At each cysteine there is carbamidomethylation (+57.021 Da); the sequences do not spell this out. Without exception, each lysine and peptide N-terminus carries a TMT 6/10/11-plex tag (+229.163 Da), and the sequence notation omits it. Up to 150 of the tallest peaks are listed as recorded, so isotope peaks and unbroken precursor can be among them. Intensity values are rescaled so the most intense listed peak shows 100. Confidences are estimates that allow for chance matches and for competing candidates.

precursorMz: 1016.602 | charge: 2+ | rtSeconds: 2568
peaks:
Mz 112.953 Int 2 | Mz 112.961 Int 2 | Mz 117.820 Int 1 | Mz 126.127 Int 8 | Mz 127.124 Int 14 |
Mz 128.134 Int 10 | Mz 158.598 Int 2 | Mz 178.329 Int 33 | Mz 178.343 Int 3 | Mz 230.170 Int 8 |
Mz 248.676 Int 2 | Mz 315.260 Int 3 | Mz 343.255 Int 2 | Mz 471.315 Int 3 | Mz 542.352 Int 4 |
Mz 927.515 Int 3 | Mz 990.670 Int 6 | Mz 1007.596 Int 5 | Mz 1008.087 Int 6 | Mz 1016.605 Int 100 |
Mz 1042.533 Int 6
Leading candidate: LQAANAEDIKSGK (prob. 90%)
Molecular formula: C80[13C]12H157N20[15N]3O27 | Calculated mass: 2031.1933 Da | Share of listed intensity explained: 77% | Cleavages seen: 5 of 12 | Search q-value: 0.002 | Protein's organism: Homo sapiens
Matched peaks: y5 990.670; b1 343.255; b2 471.315; b3 542.352; b7 927.515; b8 1042.533; a1 315.260; parent-H2O++ 1007.596; parent++ 1016.605; whole tag 230.170; reporter ion 126.127; reporter ion 127.124; reporter ion 128.134

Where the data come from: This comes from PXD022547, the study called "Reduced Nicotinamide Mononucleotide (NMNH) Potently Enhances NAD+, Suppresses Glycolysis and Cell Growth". The material is from Homo sapiens. Experimental condition: material: cultured cells. The sample was digested using trypsin. Precursors were fragmented using HCD; instrument: Orbitrap Fusion Lumos.